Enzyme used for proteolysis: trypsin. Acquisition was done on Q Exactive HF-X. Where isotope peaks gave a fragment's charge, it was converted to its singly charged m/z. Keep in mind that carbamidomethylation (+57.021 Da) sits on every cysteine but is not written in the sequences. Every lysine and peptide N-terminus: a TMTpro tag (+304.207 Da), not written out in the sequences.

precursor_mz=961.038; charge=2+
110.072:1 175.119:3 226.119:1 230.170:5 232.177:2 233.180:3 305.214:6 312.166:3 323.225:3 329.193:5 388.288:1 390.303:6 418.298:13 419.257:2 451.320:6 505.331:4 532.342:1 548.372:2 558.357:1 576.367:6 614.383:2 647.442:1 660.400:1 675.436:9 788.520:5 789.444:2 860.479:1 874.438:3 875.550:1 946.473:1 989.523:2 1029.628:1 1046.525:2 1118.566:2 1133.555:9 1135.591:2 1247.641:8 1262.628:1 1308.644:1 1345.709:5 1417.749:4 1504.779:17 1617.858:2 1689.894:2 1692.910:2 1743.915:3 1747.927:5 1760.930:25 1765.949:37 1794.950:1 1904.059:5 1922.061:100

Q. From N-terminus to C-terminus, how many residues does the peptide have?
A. It contains 17 residues.

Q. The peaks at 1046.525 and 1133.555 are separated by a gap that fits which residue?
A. It works out to 87.030, which fits serine (S) (residue mass 87.032).

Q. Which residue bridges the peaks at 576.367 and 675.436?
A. The gap equals 99.069 and corresponds to valine (V), which has a residue mass of 99.068.

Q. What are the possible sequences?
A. ISAVISTAGSNSSLPGR, probability 99%

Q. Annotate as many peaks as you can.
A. 175.119 -> y1, 305.214 -> tag ion, 312.166 -> y3-NH3, 329.193 -> y3, 390.303 -> a1, 418.298 -> b1, 505.331 -> b2, 548.372 -> a3, 558.357 -> b3-H2O, 576.367 -> b3, 647.442 -> a4, 675.436 -> b4, 788.520 -> b5, 874.438 -> y9, 875.550 -> b6, 1029.628 -> b8-H2O, 1046.525 -> y11, 1133.555 -> y12, 1345.709 -> y14

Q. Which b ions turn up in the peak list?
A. b1, b2, b3, b4, b5 and b6.

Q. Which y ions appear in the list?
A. y1, y3, y9, y11, y12 and y14.

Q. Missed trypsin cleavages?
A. None present.

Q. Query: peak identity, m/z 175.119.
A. At m/z 175.119 the ion is y1, which denotes the last residue (R), charge 1+.